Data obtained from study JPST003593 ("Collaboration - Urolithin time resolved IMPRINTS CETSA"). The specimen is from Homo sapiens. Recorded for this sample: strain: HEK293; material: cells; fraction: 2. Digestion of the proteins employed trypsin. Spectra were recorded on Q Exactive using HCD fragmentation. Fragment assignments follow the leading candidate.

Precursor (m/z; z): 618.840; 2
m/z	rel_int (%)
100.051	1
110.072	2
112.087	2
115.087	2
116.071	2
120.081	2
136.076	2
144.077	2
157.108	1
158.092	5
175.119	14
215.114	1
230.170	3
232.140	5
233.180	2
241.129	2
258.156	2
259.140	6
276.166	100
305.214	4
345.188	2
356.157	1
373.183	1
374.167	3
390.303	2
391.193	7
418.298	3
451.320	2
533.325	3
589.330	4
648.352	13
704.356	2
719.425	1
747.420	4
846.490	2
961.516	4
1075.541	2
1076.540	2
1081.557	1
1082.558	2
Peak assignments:
| m/z | ion |
|---|---|
| 175.119 | y1 |
| 589.330 | y5 |
| 704.356 | y6 |
| 418.298 | b1 |
| 533.325 | b2 |
| 648.352 | b3 |
| 747.420 | b4 |
| 157.108 | y1-H2O |
| 158.092 | y1-NH3 |
| 390.303 | a1 |
| 719.425 | a4 |
| 112.087 | imm. R-NH3 |
| 305.214 | whole tag |
Candidate peptides:
  [TMTpro]-IDDVIDSR	95%
PTMs: a TMTpro tag on the N-terminus; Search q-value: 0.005; Protein's organism: Homo sapiens